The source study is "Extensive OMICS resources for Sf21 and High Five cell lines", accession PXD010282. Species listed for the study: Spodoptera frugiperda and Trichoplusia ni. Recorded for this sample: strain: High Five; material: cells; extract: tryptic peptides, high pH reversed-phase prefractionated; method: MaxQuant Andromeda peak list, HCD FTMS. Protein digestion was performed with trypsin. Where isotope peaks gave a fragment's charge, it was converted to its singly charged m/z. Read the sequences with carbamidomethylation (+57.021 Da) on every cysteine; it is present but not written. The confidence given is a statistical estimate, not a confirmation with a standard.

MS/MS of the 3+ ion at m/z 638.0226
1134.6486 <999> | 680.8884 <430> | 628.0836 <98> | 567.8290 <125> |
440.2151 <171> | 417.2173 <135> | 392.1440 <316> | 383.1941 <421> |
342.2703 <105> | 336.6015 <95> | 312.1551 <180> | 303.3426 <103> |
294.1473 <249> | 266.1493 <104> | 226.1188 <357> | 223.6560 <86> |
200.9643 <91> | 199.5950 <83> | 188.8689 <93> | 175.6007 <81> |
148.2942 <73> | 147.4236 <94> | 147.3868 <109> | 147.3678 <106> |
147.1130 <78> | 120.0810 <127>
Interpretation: (-17.03)-QTVAGLPQPIHEGIDILK
Confidence in the match: very likely
Calculated monoisotopic mass: 1911.0466 Da
Bonds covered: 5 of 17
Organism: Trichoplusia ni
Fragment matches: 147.11 [y1], 226.12 [internal PQ], 294.15 [b3-H2O], 312.16 [b3], 383.19 [b4], 440.22 [b5], 567.83 [y10²⁺], 1134.65 [y10]